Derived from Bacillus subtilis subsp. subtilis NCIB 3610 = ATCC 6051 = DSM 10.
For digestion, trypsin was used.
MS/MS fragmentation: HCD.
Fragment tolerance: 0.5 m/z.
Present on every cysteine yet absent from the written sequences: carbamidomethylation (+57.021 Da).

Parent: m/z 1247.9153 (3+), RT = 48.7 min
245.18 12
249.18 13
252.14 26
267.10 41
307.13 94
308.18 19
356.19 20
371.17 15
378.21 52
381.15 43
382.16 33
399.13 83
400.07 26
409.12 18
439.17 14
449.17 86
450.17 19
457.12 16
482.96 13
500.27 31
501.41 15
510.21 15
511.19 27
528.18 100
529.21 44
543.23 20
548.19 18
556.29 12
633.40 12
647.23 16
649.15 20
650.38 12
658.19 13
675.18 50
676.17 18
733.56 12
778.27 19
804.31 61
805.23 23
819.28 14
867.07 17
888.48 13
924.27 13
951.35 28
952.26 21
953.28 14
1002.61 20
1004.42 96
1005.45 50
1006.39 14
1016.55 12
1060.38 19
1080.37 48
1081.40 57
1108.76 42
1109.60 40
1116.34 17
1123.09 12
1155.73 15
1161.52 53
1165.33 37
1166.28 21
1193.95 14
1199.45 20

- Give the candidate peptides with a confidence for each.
  FNHEFEFEYGLIGGAAIDEHHNPLPEETVAACK, 99%

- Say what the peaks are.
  [(528.18, "b4"), (1004.42, "y9"), (307.13, "y2"), (449.17, "y4"), (399.13, "b3"), (804.31, "b6"), (378.21, "y3"), (1005.45, "y9 M+1"), (675.18, "b5"), (1080.37, "b8"), (529.21, "b4 M+1"), (381.15, "b3-H2O"), (1108.76, "y21²⁺"), (1165.33, "y22²⁺"), (951.35, "b7"), (511.19, "b4-NH3"), (400.07, "b3 M+1"), (805.23, "b6 M+1"), (952.26, "b7 M+1"), (649.15, "y6"), (450.17, "y4 M+1"), (778.27, "y7"), (548.19, "y5"), (676.17, "b5 M+1"), (647.23, "a5"), (371.17, "a3"), (510.21, "b4-H2O"), (658.19, "b5-NH3"), (733.56, "y13²⁺ or y21-H2O³⁺")]

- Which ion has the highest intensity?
  The ion observed at m/z 528.18 is b4. It represents the first 4 residues (FNHE), charge 1+.

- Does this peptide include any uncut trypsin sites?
  Zero missed sites.